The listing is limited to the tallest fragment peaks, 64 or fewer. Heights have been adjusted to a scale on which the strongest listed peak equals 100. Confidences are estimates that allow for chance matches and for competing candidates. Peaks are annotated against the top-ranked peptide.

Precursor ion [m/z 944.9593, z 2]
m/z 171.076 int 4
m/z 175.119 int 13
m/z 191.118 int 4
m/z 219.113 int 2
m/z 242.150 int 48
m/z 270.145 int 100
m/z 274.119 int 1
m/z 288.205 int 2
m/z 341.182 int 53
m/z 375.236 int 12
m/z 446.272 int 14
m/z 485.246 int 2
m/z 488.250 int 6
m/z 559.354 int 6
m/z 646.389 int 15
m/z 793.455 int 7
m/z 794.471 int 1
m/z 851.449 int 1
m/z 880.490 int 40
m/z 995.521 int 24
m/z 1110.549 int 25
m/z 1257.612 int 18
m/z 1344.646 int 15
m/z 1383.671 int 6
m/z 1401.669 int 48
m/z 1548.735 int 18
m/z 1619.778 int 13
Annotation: y1+ 175.119 | y2+ 288.205 | y3+ 375.236 | y4+ 446.272 | y5+ 559.354 | y6+ 646.389 | y7+ 793.455 | y8+ 880.490 | y9+ 995.521 | y10+ 1110.549 | y11+ 1257.612 | y12+ 1344.646 | y13+ 1401.669 | y14+ 1548.735 | y15+ 1619.778 | b2+ 171.076 | b3+ 270.145 | b4+ 341.182 | b5+ 488.250 | a3+ 242.150 | internal AF-CO 191.118 | internal AF 219.113
Match: [Acetyl]-AGVAFGSFDDSFSLASLR, secure, 99%
Chemical formula: C85H125N21O28 | Error: +2.0 ppm | Stretches of unproven order: A1-G2

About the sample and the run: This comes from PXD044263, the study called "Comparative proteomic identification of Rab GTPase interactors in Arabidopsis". Sample source (organism): Arabidopsis thaliana. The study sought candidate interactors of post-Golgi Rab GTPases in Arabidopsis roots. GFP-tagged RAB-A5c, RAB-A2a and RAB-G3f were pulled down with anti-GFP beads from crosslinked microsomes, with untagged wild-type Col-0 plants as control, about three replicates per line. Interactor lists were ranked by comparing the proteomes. The proteins underwent trypsin digestion. The experiment used Q Exactive as its mass spectrometer.